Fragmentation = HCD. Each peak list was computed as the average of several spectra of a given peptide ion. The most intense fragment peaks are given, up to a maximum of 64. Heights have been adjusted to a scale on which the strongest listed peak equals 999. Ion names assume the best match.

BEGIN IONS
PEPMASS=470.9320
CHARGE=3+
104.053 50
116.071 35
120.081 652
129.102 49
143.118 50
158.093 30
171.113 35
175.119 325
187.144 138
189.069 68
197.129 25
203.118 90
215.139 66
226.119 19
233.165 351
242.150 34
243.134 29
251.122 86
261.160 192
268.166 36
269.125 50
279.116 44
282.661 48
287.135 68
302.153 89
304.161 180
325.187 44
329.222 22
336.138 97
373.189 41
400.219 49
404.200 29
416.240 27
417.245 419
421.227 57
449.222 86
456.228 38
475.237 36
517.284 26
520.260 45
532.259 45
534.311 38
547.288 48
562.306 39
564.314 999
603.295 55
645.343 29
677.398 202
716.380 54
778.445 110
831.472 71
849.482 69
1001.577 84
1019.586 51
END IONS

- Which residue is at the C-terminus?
  Residue: arginine (R).

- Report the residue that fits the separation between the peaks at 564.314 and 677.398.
  Gap: 113.084 | Match: leucine or isoleucine (L/I) | Residue mass: 113.084

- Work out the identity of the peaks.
  y1 175.119, y2 304.161, y3 417.245, y4 564.314, y4^2 282.661, y5 677.398, y6 778.445, y7 849.482, y9 1019.586, b2 261.160, b4 449.222, b5 562.306, y1-17 158.093, y2-17 287.135, y3-17 400.219, y4-17 547.288, y7-18 831.472, y7-18^2 416.240, y9-18 1001.577, b7-18 716.380, a2 233.165, a4 421.227, a5 534.311, int GL-28 143.118, int GL 171.113, int TI-28 187.144, int MG 189.069, int TI-18 197.129, int TI 215.139, int GLA 242.150, int LE 243.134, int FM-28 251.122, int FM 279.116, int MGL 302.153, int FMG 336.138, int MGLA 373.189, immonium M 104.053, immonium F 120.081

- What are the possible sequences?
  IFMGLATIFLER 99%

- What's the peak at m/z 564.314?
  m/z 564.314 is due to y4, that is, the last 4 residues (FLER), charge 1+.

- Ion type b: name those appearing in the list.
  b2, b4 and b5.